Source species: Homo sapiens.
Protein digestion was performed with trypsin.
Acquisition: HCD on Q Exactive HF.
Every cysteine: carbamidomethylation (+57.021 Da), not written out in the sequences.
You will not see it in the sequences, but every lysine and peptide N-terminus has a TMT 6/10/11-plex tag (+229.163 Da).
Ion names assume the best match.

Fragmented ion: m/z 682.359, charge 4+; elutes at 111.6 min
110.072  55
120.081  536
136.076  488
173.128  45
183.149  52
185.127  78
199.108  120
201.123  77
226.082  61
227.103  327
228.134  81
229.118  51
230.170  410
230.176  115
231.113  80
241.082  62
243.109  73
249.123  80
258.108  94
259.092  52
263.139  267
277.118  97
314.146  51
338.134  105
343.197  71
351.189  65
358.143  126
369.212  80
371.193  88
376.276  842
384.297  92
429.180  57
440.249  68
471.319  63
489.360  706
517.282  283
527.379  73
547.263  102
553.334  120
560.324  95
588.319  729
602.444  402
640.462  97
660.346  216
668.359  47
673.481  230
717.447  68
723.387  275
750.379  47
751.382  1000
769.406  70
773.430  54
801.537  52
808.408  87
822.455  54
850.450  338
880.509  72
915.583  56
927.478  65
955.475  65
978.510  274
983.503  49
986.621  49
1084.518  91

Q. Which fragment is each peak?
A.
* 376.276 = y1
* 489.360 = y2
* 602.444 = y3
* 673.481 = y4
* 801.537 = y5
* 915.583 = y6
* 986.621 = y7
* 517.282 = b3
* 588.319 = b4
* 751.382 = b5
* 850.450 = b6
* 978.510 = b7
* 560.324 = a4
* 723.387 = a5
* 822.455 = a6
* 185.127 = AL internal
* 199.108 = EP-CO internal
* 227.103 = EP internal
* 228.134 = VQ internal
* 241.082 = EE-H2O internal
* 243.109 = NQ internal
* 249.123 = FE-CO internal
* 258.108 = GEA internal
* 259.092 = EE internal
* 263.139 = YV internal
* 277.118 = FE internal
* 314.146 = ANQ internal
* 358.143 = PEM internal
* 429.180 = PEMA internal
* 120.081 = immonium F
* 136.076 = immonium Y
* 230.170 = cleaved tag

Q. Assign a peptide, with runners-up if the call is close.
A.
1. TGEAYVQFEEPEMANQALLK [very high, 99%]

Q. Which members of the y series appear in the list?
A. y1, y2, y3, y4, y5, y6 and y7.